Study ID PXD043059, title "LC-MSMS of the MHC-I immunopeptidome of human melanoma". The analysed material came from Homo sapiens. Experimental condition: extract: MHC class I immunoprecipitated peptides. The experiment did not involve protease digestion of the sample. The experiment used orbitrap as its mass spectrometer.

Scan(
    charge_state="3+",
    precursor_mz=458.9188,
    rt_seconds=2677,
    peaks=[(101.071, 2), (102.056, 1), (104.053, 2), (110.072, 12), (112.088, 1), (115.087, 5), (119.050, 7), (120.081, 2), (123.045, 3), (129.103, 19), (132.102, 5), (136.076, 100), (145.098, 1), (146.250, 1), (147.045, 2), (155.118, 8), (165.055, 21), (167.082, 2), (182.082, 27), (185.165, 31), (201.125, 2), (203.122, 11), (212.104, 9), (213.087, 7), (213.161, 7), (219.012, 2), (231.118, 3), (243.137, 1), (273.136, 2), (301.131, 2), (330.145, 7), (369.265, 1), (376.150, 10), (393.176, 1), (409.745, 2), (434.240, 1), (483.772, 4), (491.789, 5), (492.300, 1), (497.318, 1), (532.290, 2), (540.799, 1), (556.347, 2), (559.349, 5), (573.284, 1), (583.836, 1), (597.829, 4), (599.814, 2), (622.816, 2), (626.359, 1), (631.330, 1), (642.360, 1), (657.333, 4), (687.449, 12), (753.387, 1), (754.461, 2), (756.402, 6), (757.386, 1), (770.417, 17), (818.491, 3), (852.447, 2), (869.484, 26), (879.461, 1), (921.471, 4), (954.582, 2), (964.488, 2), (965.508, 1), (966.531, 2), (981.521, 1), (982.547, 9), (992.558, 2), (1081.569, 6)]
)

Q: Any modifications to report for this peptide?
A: No modification to report.

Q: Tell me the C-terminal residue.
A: Y, tyrosine.

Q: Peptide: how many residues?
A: Number of residues: 11.

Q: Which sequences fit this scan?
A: LVQREKDLPNY
Match probability: 99%

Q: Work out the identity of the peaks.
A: y(1) at 182.082, y(3) at 393.176, y(10)++ at 631.330, b(2) at 213.161, b(4) at 497.318, b(5) at 626.359, b(6) at 754.461, b(7) at 869.484, b(8)++ at 491.789, y(3)-NH3 at 376.150, y(9)-NH3++ at 573.284, y(10)-NH3++ at 622.816, b(7)-NH3 at 852.447, a(2) at 185.165, internal PN at 212.104, Q immonium at 101.071, E immonium at 102.056, R-NH3 immonium at 112.088, Y immonium at 136.076

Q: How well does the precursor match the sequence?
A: Calc. m/z 458.9174, error +3.1 ppm.

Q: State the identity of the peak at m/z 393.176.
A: The ion y(3) accounts for m/z 393.176: the last 3 residues (PNY), charge 1+.

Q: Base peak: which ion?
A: Ion: Y immonium. m/z: 136.076. Corresponds to the immonium ion of tyrosine.

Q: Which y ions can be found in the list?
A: y1, y3 and y10.